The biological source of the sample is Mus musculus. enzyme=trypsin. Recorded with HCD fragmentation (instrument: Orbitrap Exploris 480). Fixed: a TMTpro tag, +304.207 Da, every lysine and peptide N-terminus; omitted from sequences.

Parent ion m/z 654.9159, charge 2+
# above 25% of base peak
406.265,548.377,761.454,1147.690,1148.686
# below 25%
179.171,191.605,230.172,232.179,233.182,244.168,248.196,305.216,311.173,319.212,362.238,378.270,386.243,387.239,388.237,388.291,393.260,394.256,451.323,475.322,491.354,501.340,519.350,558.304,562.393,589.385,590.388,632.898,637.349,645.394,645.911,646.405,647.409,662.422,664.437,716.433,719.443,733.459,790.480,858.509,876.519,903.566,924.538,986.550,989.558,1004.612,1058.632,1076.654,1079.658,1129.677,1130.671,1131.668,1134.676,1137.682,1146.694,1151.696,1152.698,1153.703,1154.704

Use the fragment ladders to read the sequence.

The 2+ precursor ion, m/z 654.9159, has neutral mass 1307.817 Da.

We read the y series from the C-terminus, starting from water plus a proton (19.018):
y1 451.323: +432.305 = K(+304.21)
y2 548.377: +97.054 = P
y3 662.422: +114.045 = N
y4 719.443: +57.021 = G
y5 790.480: +71.037 = A
y6 903.566: +113.086 = L/I
From the final y ion to the full peptide (MH+): 405.26 = T with the terminal +304.21

b ladder, read from the N-terminal end, beginning with a proton (1.007):
b1 406.265: +405.258 = T with the terminal +304.21
b2 519.350: +113.085 = L/I
b3 590.388: +71.038 = A
b4 647.409: +57.021 = G
b5 761.454: +114.045 = N
b6 858.509: +97.055 = P
Step from the final b ion to the whole peptide (MH+ - H2O): 432.30 = K(+304.21)

The matched peptide reads TLAGNPK and has a calculated mass of 1307.806 Da. Caveat: nothing in these steps tells L from I.

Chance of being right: 99%
Fragment ions: cleaved tag = 305.216; a1 = 378.270; b1 = 406.265; y1 = 451.323; a2 = 491.354; b2-18 = 501.340; b2 = 519.350; y2 = 548.377; a3 = 562.393; b3 = 590.388; y3-17 = 645.394; precursor-18^2 = 645.911; precursor-17^2 = 646.405; b4 = 647.409; y3 = 662.422; y4 = 719.443; a5 = 733.459; b5 = 761.454; y5 = 790.480; b6 = 858.509; y6 = 903.566